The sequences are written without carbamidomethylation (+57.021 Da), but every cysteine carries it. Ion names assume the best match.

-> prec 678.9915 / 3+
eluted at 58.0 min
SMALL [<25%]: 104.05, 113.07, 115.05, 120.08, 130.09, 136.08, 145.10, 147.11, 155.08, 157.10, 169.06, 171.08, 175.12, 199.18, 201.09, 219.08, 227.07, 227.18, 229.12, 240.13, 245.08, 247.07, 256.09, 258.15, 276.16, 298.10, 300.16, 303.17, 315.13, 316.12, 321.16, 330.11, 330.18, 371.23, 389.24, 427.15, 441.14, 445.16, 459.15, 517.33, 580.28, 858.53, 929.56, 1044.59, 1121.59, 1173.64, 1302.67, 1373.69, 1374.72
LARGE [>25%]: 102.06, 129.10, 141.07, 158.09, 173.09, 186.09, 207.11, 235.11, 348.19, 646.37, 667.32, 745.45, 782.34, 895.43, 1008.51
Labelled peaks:
| m/z | ion |
|---|---|
| 147.11 | y1 |
| 276.16 | y2 |
| 389.24 | y3 |
| 517.33 | y4 |
| 646.37 | y5 |
| 745.45 | y6 |
| 858.53 | y7 |
| 929.56 | y8 |
| 1044.59 | y9 |
| 1173.64 | y10 |
| 1302.67 | y11 |
| 186.09 | b2 |
| 315.13 | b3 |
| 129.10 | y1-H2O |
| 130.09 | y1-NH3 |
| 258.15 | y2-H2O |
| 371.23 | y3-H2O |
| 169.06 | b2-NH3 |
| 298.10 | b3-NH3 |
| 158.09 | a2 |
| 300.16 | int. DAL |
| 316.12 | int. AED |
| 445.16 | int. AEED |
| 102.06 | E immonium |
| 104.05 | M immonium |
First choice: NAEDMTAEEDALVEKLEK
Confidence: secure
Modified residues: none
Elemental formula: C84H139N21O35S
Calculated monoisotopic mass: 2033.9463 Da
Intensity explained: 34%
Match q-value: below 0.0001
Observed mass: 2033.953 Da
Residues whose order the peaks leave open: N1-A2, D4-A7
Probable second peptide in the scan: SFLLLDSGGQYR (2+, m/z 678.35): y1 175.12, b2 235.11, b3 348.19, y5 580.28, y6 667.32, y7 782.34, y8 895.43, y9 1008.51, y10 1121.59

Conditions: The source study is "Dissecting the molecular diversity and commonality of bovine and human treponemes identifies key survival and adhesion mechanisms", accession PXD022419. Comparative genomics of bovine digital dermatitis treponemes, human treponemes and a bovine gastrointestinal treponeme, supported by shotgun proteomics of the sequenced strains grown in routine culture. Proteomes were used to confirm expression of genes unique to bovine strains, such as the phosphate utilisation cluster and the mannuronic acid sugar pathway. Sample details: material: cell pellet. The proteins were cleaved with trypsin. MS/MS acquired on Q Exactive.